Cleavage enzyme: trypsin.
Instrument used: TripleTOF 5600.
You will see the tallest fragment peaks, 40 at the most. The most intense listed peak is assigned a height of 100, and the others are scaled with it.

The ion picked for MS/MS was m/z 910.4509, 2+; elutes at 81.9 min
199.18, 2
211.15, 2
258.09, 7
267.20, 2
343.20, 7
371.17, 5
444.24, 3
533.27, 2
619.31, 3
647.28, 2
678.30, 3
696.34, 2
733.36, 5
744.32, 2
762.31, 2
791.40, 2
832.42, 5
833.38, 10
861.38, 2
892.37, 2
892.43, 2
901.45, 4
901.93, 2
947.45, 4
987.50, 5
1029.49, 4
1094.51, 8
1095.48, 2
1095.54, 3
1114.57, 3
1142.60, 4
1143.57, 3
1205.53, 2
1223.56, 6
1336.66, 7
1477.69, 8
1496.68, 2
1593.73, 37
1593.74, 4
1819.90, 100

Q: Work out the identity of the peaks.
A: 1819.90 [parent], 1593.73 [y14], 1094.51 [y10], 1336.66 [y12], 1223.56 [y11], 371.17 [IPC[Carbamidomethyl] internal], 832.42 [y8], 733.36 [y7], 947.45 [y9], 901.45 [parent-H2O²⁺], 619.31 [y6], 901.93 [parent-NH3²⁺], 1496.68 [y13], 762.31 [PC[Carbamidomethyl]LEFD internal], 1205.53 [y11-H2O], 647.28 [PC[Carbamidomethyl]LEF internal], 199.18 [a2]

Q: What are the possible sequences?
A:
1) LIPC[Carbamidomethyl]LEFDVNSNGVSR | 99%

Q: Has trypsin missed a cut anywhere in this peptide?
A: Missed cleavages: none.

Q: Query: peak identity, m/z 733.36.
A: The peak at m/z 733.36 comes from y7, that is, the last 7 residues (NSNGVSR), charge 1+.

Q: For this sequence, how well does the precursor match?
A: By calculation the m/z is 910.4540, which means an error of -3.4 ppm.

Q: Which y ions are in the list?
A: y6, y7, y8, y9, y10, y11, y12, y13 and y14.